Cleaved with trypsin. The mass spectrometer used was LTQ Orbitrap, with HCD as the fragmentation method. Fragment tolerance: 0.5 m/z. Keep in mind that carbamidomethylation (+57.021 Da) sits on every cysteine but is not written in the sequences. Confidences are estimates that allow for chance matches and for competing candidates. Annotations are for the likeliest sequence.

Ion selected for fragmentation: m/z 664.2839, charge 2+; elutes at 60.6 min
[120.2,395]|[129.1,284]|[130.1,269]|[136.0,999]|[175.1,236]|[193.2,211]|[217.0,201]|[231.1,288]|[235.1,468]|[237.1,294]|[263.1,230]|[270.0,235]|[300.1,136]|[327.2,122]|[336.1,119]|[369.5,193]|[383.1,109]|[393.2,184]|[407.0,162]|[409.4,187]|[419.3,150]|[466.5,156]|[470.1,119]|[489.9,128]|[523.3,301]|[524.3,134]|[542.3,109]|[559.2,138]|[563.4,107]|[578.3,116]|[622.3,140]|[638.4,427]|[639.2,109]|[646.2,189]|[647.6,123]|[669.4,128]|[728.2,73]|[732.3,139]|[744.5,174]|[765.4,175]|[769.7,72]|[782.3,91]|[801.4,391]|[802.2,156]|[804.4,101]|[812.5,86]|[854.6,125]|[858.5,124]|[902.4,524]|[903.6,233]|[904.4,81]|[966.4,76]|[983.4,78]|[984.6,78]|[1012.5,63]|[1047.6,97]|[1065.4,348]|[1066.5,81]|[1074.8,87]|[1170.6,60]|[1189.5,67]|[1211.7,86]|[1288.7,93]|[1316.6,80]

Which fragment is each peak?
- 175.1: y1 +R
- 409.4: y3 +SF
- 523.3: y4 +N
- 638.4: y5 +D
- 801.4: y6 +Y
- 902.4: y7 +T
- 1065.4: y8 +Y
- 263.1: b2 +FD
- 235.1: a2
- 136.0: imm Y
- 524.3: y4 isotope
- 639.2: y5 isotope
- 903.6: y7 isotope
- 1066.5: y8 isotope

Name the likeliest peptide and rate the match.
FDYTYDNSFR
How sure: 99%

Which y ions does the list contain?
y1, y3, y4, y5, y6, y7 and y8.

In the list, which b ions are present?
b2.

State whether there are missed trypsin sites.
No site was missed.